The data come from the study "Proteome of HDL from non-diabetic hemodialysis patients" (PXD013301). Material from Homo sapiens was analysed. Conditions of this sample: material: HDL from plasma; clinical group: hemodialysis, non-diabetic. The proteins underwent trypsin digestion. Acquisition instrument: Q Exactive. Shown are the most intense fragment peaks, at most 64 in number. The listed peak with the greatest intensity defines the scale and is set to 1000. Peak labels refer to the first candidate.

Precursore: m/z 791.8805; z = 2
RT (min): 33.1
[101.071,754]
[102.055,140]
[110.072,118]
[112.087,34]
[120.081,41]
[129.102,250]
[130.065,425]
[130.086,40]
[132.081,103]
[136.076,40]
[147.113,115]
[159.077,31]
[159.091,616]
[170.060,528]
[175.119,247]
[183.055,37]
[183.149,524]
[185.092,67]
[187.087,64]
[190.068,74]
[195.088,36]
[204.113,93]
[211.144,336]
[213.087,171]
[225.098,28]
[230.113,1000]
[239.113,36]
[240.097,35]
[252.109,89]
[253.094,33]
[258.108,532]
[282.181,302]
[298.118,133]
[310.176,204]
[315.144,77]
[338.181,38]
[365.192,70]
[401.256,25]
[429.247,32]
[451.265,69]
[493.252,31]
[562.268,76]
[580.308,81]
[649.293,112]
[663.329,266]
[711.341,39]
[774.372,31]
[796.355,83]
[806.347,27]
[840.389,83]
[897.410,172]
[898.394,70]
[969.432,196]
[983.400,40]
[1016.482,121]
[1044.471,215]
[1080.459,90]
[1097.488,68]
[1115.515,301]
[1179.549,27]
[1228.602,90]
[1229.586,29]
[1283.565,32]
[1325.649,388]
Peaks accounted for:
y1 +K	147.113
y2 +Y	310.176
y5 +SHD	649.293
y6 +F	796.355
y7 +T	897.410
y8 +F	1044.471
y9 +A	1115.515
y10 +L	1228.602
y11 +P	1325.649
y11^2	663.329
b2 +AE(cam)	258.108
y1-H2O	129.102
y1-NH3	130.086
b2-H2O	240.097
a2	230.113
int PLA	282.181
int PLAF	429.247
immonium H	110.072
immonium F	120.081
immonium Y	136.076
Possible peptides: {"AE(cam)PLAFTFSHDYK": "50%", "(cam)-AEPLAFTFSHDYK": "15%"}
Too few site-determining ions to place the modification firmly.